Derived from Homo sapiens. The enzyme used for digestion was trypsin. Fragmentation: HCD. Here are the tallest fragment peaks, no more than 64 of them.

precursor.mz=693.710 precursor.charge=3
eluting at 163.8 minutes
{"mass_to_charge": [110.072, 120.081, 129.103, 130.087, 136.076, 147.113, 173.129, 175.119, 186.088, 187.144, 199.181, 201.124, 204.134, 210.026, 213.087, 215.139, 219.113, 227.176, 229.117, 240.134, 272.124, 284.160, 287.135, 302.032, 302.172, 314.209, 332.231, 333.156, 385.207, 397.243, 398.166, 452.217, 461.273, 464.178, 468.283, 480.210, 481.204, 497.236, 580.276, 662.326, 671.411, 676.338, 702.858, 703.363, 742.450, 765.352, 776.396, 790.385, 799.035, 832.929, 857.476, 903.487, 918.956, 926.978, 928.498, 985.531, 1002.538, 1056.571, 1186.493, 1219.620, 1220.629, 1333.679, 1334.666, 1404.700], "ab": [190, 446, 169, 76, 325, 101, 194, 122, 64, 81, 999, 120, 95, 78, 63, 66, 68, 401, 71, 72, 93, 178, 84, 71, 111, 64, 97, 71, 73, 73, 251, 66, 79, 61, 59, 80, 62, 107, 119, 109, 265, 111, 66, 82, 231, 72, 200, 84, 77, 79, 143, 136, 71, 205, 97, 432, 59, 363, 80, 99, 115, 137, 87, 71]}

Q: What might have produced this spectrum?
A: LLSTLFANYAGADAPIEKGK (confidence 0.99)

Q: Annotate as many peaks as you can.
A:
147.113: y1
204.134: y2
332.231: y3
461.273: y4
671.411: y6
742.450: y7
857.476: y8
985.531: y10
1056.571: y11
1333.679: y13
1404.700: y14
702.858: y14 2+
776.396: y15 2+
832.929: y16 2+
926.978: y18 2+
227.176: b2
314.209: b3
129.103: y1-H2O
130.087: y1-NH3
397.243: b4-H2O
199.181: a2
173.129: LS-CO internal
186.088: AN internal
187.144: TL-CO internal
201.124: LS internal
215.139: TL internal
219.113: FA internal
284.160: LST-H2O internal
302.172: LST internal
333.156: FAN internal
468.283: PIEK internal
120.081: imm. F
136.076: imm. Y
703.363: y14 2+ M+1

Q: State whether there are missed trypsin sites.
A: 1 found, after K18.

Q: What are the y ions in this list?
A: y1, y2, y3, y4, y6, y7, y8, y10, y11, y13, y14, y15, y16 and y18.

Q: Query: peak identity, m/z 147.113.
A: Identity of m/z 147.113: y1 - the last residue (K), charge 1+.

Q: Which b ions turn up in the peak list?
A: b2 and b3.